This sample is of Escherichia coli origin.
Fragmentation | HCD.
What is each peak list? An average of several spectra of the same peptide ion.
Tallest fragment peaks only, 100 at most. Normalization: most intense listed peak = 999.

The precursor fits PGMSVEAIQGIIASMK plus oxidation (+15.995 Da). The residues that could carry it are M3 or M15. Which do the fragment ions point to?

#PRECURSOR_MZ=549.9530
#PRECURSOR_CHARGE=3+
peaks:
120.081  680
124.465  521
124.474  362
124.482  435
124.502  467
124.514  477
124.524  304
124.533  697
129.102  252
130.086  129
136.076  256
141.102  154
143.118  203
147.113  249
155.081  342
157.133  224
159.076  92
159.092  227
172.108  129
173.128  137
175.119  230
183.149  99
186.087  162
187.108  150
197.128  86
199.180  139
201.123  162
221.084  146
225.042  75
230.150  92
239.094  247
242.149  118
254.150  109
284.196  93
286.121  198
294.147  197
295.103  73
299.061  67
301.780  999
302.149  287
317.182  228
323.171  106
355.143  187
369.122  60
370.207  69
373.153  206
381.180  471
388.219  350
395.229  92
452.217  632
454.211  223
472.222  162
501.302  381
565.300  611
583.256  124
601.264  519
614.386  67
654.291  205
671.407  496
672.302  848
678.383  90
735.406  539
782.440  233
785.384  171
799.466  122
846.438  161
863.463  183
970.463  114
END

The modification is on M15: PGMSVEAIQGIIASM[+15.9949]K. For y4 at 452.217, y5 at 565.300 and b7 at 672.302, M15 gives a match and placement on M3 gives none.

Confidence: 99%
Interpreted peaks:
  129.102 y1-18
  130.086 y1-17
  147.113 y1
  155.081 b2
  230.150 y2-64
  284.196 int(GII)
  286.121 b3
  294.147 y2
  317.182 y3-64
  355.143 b4-18
  370.207 int(AIQG)
  373.153 b4
  381.180 y3
  388.219 y4-64
  452.217 y4
  454.211 b5-18
  472.222 b5
  501.302 y5-64
  565.300 y5
  583.256 b6-18
  601.264 b6
  614.386 y6-64
  654.291 b7-18
  671.407 y7-64
  672.302 b7
  678.383 y6
  735.406 y7
  785.384 b8
  799.466 y8-64
  846.438 y8-17
  863.463 y8
  970.463 b10